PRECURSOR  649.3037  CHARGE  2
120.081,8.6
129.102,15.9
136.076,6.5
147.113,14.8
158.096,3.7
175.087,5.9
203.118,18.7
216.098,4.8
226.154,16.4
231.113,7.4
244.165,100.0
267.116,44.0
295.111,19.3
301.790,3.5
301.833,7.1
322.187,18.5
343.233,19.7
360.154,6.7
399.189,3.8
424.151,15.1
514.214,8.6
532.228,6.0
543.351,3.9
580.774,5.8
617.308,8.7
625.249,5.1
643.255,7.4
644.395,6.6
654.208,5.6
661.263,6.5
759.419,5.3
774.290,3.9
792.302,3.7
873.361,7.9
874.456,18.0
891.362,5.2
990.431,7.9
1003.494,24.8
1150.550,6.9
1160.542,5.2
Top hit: M[Oxidation]FEDDTTVVPK (very high, 99%)
Monoisotopic mass: 1296.5908 Da
Precursor mass error: +1.6 ppm
Intensity explained: 69%
Bonds covered: 9 of 10
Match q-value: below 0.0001
Measured neutral mass: 1296.593 Da
Peaks accounted for: 120.081 -> Imm-F | 129.102 -> y1-H2O | 147.113 -> y1 | 226.154 -> y2-H2O | 231.113 -> b2-CH4SO | 244.165 -> y2 | 267.116 -> a2 | 295.111 -> b2 | 343.233 -> y3 | 360.154 -> b3-CH4SO | 424.151 -> b3 | 543.351 -> y5 | 644.395 -> y6 | 654.208 -> b5 | 759.419 -> y7 | 792.302 -> b7-CH4SO | 874.456 -> y8 | 1003.494 -> y9 | 1150.550 -> y10

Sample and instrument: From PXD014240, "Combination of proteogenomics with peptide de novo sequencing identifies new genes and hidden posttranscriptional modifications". The sample was taken from Sordaria macrospora. Sample details: strain: R19027 (wild type); genotype: wild type; genome: PRJNA391581; material: mycelium; time: 7 days; medium: BMM liquid medium; method: trypsin digestion, pH 8. The protease here was trypsin.